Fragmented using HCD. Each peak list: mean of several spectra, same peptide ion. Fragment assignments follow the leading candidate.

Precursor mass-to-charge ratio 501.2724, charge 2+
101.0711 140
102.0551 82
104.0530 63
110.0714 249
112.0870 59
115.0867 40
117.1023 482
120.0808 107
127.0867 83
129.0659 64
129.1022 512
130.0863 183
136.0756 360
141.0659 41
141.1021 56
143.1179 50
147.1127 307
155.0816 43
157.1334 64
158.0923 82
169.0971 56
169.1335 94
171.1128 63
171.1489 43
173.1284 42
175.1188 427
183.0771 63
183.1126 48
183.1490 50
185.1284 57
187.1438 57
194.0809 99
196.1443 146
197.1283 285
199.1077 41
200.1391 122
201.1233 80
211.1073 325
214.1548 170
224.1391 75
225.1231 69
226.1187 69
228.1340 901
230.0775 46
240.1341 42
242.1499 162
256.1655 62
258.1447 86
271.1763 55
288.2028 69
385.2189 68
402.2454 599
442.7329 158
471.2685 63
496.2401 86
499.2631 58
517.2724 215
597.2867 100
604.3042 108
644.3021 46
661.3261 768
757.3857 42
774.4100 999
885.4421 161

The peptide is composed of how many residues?
9 residues in total.

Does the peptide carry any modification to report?
Yes. The peptide carries the following: deamidation on N6.

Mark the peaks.
* 175.1188 = y1 +R
* 288.2028 = y2 +I
* 402.2454 = y3 +N
* 517.2724 = y4 +N[Deamidated]
* 604.3042 = y5 +S
* 661.3261 = y6 +G
* 774.4100 = y7 +I
* 228.1340 = b2 +VQ
* 158.0923 = y1-NH3
* 271.1763 = y2-NH3
* 385.2189 = y3-NH3
* 499.2631 = y4-H2O
* 644.3021 = y6-NH3
* 757.3857 = y7-NH3
* 885.4421 = y8-NH3
* 442.7329 = y8-H2O^2
* 211.1073 = b2-NH3
* 200.1391 = a2
* 143.1179 = internal-IG-CO
* 171.1128 = internal-IG
* 214.1548 = internal-QI-CO
* 230.0775 = internal-N[Deamidated]N
* 240.1341 = internal-IGS-H2O
* 242.1499 = internal-QI
* 258.1447 = internal-IGS
* 101.0711 = Imm-Q
* 112.0870 = Imm-R-NH3

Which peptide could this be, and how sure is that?
VQIGSN[Deamidated]NIR (prob. 0.98)

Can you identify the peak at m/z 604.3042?
m/z 604.3042, ion y5, the last 5 residues (SNNIR), charge 1+.